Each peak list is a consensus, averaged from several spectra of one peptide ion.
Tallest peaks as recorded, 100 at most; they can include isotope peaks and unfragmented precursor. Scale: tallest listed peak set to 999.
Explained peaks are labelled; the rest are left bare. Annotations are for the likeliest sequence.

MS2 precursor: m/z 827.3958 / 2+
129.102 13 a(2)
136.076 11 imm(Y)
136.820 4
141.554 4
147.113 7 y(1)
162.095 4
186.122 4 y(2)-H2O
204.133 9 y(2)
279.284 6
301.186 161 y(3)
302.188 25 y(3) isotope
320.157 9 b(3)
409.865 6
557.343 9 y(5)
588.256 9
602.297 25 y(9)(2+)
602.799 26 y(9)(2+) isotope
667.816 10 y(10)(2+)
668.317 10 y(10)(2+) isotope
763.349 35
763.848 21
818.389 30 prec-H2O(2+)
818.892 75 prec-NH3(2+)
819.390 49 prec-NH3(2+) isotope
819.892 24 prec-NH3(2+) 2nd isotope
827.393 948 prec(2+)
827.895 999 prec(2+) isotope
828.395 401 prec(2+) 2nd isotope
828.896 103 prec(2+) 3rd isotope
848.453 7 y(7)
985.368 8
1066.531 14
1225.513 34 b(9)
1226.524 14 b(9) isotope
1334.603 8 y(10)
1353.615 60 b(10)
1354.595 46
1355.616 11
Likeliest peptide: VGYMH[+15.9949]W[+15.9949]YQQKPGK
Confidence: 65%
Could also be: VGYM[+15.9949]HW[+15.9949]YQQKPGK 20%; VGYM[+15.9949]H[+15.9949]WYQQKPGK 10%

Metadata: Precursors were fragmented using HCD.